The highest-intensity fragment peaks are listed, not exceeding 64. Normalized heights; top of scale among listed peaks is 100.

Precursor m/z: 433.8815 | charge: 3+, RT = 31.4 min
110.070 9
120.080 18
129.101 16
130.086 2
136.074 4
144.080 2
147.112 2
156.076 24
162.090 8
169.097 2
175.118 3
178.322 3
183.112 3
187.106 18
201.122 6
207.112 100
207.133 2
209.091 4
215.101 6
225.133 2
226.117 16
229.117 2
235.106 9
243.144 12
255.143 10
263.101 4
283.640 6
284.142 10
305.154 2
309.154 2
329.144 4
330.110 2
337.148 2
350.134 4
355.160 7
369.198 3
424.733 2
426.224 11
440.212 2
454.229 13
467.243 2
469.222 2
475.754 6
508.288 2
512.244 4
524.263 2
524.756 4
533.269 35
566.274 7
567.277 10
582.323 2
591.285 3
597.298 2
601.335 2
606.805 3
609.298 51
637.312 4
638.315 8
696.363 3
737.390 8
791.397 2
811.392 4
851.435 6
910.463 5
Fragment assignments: y1 +H (156.076) | y2 +V (255.143) | y5 +GAE (512.244) | y6 +P (609.298) | y6^2+ (305.154) | y7 +K (737.390) | y7^2+ (369.198) | y8 +N (851.435) | y8^2+ (426.224) | y9^2+ +V (475.754) | y10^2+ +D (533.269) | y11^2+ +F (606.805) | b2 +SF (235.106) | b3 +D (350.134) | y6-18 (591.285) | y9-17^2+ (467.243) | y10-18^2+ (524.263) | y10-17^2+ (524.756) | a2 (207.112) | int(DV-28) (187.106) | int(EV-28) (201.122) | int(DV) (215.101) | int(PGA) (226.117) | int(EV) (229.117) | int(NK) (243.144) | int(FD) (263.101) | int(DVN) (329.144) | int(PGAE) (355.160) | int(PGAEV) (454.229) | imm(H) (110.070) | imm(F) (120.080)
Peptide call: SFDVNKPGAEVH - very high, 99%
Modifications: none | Formula: C57H86N16O19 | Mass error: -2.2 ppm | Matched intensity: 76% | Bonds covered: 9 of 11 | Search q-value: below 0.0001 | Measured neutral mass: 1298.623 Da | Specificity: one end was not made by the enzyme | Order not fixed by the main ion series: G8-E10

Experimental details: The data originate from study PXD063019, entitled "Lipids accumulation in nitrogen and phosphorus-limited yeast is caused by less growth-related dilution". Organisms in this study: Yarrowia lipolytica and Rhodotorula toruloides. Digested with trypsin. Tandem mass spectra were obtained by HCD.